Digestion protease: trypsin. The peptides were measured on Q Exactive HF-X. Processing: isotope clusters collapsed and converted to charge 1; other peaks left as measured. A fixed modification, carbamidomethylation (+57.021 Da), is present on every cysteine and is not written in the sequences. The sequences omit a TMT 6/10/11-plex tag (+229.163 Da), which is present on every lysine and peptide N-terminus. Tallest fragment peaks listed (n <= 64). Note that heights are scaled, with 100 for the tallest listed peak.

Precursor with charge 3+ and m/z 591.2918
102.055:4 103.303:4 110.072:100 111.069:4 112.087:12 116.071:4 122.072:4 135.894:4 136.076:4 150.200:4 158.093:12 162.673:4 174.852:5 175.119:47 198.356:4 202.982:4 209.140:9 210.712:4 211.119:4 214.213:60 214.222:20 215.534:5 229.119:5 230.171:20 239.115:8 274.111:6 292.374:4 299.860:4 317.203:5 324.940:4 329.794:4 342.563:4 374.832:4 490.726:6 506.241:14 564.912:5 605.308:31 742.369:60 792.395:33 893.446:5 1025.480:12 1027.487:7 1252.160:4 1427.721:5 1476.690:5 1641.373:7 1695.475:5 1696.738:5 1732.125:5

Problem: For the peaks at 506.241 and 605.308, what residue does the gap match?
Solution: gap=99.067; residue=valine (V); residue mass=99.068

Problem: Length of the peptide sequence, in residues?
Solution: 14 amino acid residues.

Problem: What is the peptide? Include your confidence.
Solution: STSATDTHHVEMAR, 99%

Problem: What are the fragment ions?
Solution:
102.055: Imm-E
110.072: Imm-H
112.087: Imm-R-NH3
158.093: y1-NH3
175.119: y1
211.119: int(TH-CO)
229.119: int(VE)
230.171: cleaved tag
239.115: int(TH)
317.203: b1
506.241: y4
605.308: y5
742.369: y6
792.395: b6
893.446: b7

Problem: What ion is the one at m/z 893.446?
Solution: Ion: b7. m/z: 893.446. Corresponds to the first 7 residues (STSATDT), charge 1+.

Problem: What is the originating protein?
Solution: Branched-chain alpha-ketoacid dehydrogenase kinase (BCKDK, O14874), residues 31 to 44.

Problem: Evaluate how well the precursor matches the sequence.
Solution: The computed m/z is 591.2913; the error is therefore +0.8 ppm.

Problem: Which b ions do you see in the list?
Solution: b1, b6 and b7.